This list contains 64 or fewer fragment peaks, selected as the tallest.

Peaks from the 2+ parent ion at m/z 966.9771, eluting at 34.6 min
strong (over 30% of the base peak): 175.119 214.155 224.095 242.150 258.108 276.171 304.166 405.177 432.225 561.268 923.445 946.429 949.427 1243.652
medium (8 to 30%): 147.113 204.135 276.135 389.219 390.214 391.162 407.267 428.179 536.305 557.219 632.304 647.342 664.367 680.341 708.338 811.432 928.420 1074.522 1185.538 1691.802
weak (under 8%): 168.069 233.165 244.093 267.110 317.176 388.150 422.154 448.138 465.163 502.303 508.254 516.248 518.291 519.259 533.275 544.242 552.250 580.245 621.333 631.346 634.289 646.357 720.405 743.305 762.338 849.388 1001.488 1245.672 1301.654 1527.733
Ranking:
- (+57.02)-ALFQDVQKPSQDEWGK	moderate
Assigned peaks: 147.11 y1, 204.14 y2, 390.21 y3, 519.26 y4, 634.29 y5, 762.34 y6, 946.43 y8, 1074.52 y9, 1301.65 y11, 1691.80 y14, 242.15 b2, 389.22 b3, 632.30 b5, 928.42 y8-H2O, 214.16 a2, 391.16 internal FQD, 428.18 internal PSQD, 557.22 internal PSQDE, 743.31 internal PSQDEW

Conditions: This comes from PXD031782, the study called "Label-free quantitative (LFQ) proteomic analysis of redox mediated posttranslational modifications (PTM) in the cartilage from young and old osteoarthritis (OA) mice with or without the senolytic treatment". This one is from Mus musculus. Sample details: strain: C57BL/6; material: knee joint cartilage; health: osteoarthritis (anterior cruciate ligament transection). The protease here was trypsin. Recorded on Q Exactive HF.